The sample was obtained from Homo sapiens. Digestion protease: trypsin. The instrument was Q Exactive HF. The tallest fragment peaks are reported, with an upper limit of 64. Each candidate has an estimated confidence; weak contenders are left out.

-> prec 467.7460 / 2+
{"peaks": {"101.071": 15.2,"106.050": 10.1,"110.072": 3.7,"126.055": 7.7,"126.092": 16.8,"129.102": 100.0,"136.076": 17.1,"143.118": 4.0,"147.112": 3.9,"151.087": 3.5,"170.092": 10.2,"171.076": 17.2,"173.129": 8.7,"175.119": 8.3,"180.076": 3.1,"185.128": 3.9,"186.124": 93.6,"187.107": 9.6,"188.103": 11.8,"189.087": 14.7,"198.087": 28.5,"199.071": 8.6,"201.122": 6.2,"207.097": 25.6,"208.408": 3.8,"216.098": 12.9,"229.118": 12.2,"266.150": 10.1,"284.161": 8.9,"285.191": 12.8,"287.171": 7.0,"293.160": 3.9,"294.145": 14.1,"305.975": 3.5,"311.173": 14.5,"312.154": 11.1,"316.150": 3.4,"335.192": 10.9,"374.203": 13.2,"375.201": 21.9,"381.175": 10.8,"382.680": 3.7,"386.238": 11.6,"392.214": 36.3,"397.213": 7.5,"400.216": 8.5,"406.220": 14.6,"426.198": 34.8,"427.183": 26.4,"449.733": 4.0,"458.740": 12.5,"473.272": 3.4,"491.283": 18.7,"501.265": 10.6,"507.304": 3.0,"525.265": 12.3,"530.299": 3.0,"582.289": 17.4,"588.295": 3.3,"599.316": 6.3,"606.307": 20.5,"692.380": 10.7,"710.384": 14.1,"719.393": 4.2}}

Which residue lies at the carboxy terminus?
Serine, i.e. S.

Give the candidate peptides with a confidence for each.
QSIDVGKTS (near certain, 99%)

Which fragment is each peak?
a1 (101.071); y1 (106.050); int. SI-CO (173.129); int. GK (186.124); a2 (188.103); y2-H2O (189.087); b2-H2O (198.087); b2-NH3 (199.071); int. SI (201.122); y2 (207.097); b2 (216.098); int. ID (229.118); int. VGK (285.191); int. GKT (287.171); b3-H2O (311.173); b3-NH3 (312.154); int. SID (316.150); y3 (335.192); y4-H2O (374.203); int. VGKT (386.238); y4 (392.214); int. DVGK (400.216); b8-H2O²⁺ (406.220); b4-H2O (426.198); b4-NH3 (427.183); prec-H2O²⁺ (458.740); y5-H2O (473.272); y5 (491.283); b5-H2O (525.265); b6-H2O (582.289); y6-H2O (588.295); y6 (606.307); b7-H2O (710.384); y7 (719.393)

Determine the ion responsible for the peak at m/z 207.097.
The m/z 207.097 peak is y2, meaning the last 2 residues (TS), charge 1+.

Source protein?
Adrenodoxin, mitochondrial (FDX1, P10109), residues 176 to 184.

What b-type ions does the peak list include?
b2.